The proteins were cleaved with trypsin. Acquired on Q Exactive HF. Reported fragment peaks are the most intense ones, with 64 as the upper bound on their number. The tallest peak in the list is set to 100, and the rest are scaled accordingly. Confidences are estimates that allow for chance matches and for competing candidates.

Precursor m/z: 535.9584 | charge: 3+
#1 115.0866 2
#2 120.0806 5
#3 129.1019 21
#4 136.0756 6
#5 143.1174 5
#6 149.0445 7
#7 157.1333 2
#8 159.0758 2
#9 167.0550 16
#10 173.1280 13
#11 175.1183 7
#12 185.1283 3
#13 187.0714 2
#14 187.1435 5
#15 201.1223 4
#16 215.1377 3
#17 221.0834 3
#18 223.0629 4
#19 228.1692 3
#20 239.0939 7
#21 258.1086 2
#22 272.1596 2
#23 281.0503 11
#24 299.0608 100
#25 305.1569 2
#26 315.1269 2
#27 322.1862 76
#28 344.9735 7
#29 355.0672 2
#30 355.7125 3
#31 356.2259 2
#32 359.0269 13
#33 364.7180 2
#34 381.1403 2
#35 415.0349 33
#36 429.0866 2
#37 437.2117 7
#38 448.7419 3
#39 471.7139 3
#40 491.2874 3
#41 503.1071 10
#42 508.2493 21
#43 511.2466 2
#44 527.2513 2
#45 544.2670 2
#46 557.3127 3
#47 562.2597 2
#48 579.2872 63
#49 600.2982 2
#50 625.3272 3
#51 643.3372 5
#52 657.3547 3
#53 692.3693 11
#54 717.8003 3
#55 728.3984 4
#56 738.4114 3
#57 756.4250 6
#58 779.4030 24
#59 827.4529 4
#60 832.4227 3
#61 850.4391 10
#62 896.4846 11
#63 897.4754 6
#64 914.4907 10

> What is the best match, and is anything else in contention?
#1 VKQGETLASIAADFR 0.99

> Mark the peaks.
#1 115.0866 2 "?"
#2 120.0806 5 "imm F"
#3 129.1019 21 "?"
#4 136.0756 6 "?"
#5 143.1174 5 "?"
#6 149.0445 7 "?"
#7 157.1333 2 "internal-LA-CO"
#8 159.0758 2 "internal-AS"
#9 167.0550 16 "?"
#10 173.1280 13 "internal-SI-CO"
#11 175.1183 7 "y1+"
#12 185.1283 3 "internal-LA"
#13 187.0714 2 "internal-GE"
#14 187.1435 5 "internal-TL-CO"
#15 201.1223 4 "internal-SI"
#16 215.1377 3 "internal-TL"
#17 221.0834 3 "?"
#18 223.0629 4 "?"
#19 228.1692 3 "b2+"
#20 239.0939 7 "?"
#21 258.1086 2 "internal-AAD"
#22 272.1596 2 "internal-LAS"
#23 281.0503 11 "?"
#24 299.0608 100 "?"
#25 305.1569 2 "y2-NH3+"
#26 315.1269 2 "internal-QGE"
#27 322.1862 76 "y2+"
#28 344.9735 7 "?"
#29 355.0672 2 "?"
#30 355.7125 3 "?"
#31 356.2259 2 "b3+"
#32 359.0269 13 "?"
#33 364.7180 2 "?"
#34 381.1403 2 "?"
#35 415.0349 33 "?"
#36 429.0866 2 "?"
#37 437.2117 7 "y3+"
#38 448.7419 3 "b9-H2O++"
#39 471.7139 3 "?"
#40 491.2874 3 "?"
#41 503.1071 10 "?"
#42 508.2493 21 "y4+"
#43 511.2466 2 "?"
#44 527.2513 2 "?"
#45 544.2670 2 "?"
#46 557.3127 3 "?"
#47 562.2597 2 "y5-NH3+"
#48 579.2872 63 "y5+"
#49 600.2982 2 "?"
#50 625.3272 3 "b6-H2O+"
#51 643.3372 5 "b6+"
#52 657.3547 3 "?"
#53 692.3693 11 "y6+"
#54 717.8003 3 "?"
#55 728.3984 4 "?"
#56 738.4114 3 "b7-H2O+"
#57 756.4250 6 "b7+"
#58 779.4030 24 "y7+"
#59 827.4529 4 "b8+"
#60 832.4227 3 "y8-H2O+"
#61 850.4391 10 "y8+"
#62 896.4846 11 "b9-H2O+"
#63 897.4754 6 "?"
#64 914.4907 10 "b9+"

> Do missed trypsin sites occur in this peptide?
Uncut after K2; total 1.

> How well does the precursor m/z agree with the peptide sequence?
Since the calculated m/z is 535.9580, the error works out to +0.7 ppm.